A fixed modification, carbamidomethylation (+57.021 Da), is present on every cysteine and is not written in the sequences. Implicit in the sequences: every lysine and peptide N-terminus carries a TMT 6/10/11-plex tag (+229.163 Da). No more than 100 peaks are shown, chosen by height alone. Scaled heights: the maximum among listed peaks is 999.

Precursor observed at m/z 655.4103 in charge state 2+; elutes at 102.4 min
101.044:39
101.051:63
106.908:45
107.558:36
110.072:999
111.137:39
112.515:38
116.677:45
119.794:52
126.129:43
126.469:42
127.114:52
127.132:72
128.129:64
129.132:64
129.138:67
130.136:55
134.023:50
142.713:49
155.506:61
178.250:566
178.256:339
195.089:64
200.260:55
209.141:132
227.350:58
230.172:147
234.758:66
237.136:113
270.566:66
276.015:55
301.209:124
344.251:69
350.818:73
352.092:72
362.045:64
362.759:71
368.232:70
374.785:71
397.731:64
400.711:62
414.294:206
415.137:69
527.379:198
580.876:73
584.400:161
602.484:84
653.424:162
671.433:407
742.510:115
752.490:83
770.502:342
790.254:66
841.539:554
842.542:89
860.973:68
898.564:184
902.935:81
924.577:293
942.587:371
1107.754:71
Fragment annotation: {"368.232": "y(3)", "301.209": "b(1)", "414.294": "b(2)", "527.379": "b(3)", "584.400": "b(4)", "671.433": "b(5)", "770.502": "b(6)", "841.539": "b(7)", "942.587": "b(8)", "653.424": "b(5)-18", "752.490": "b(6)-18", "924.577": "b(8)-18", "742.510": "a(6)", "209.141": "HV-28 internal", "237.136": "HV internal", "110.072": "immonium H", "230.172": "whole tag", "126.129": "reporter", "127.132": "reporter", "128.129": "reporter", "129.132": "reporter", "129.138": "reporter", "130.136": "reporter", "842.542": "b(7) iso1"}
Peptide call: AILGSVATHVL, 99%
Mods: only the fixed ones; Molecular formula: C57[13C]4H105N14[15N]O16; Precursor error: +7.0 ppm; Explained intensity: 61%; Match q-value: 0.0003; From protein: UspA domain protein (Dhaf_0870, B8FX47); Position in protein: 119-129; Organism: Desulfitobacterium hafniense; Observed mass: 1308.806 Da; Residues the ladder does not order: H9-L11

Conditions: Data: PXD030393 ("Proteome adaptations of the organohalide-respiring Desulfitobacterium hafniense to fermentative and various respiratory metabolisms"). The sample was prepared from Desulfitobacterium hafniense DCB-2. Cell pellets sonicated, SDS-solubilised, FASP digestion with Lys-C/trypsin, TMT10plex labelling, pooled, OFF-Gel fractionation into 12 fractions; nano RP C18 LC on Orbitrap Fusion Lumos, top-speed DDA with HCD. Conditions of this sample: strain: DCB-2; material: cells; extract: OFF-Gel peptide fraction; fraction: 09. The proteins were cleaved with trypsin. These are HCD spectra acquired on Orbitrap Fusion Lumos.